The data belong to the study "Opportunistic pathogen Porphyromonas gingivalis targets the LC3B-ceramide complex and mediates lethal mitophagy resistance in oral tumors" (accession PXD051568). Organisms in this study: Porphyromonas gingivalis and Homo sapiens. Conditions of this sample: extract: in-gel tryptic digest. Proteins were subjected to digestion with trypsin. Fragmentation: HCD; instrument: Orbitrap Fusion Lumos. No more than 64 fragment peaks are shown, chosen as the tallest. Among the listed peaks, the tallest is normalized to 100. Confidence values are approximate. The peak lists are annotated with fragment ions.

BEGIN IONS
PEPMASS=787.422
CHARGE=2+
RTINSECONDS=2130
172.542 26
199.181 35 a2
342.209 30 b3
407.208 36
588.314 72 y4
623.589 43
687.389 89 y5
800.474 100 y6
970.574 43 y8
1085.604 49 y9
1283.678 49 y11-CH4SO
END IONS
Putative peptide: LLDM[Oxidation]DGIIVEK[Formyl]QR, probability 40%
Precursor neutral mass: 1572.829 Da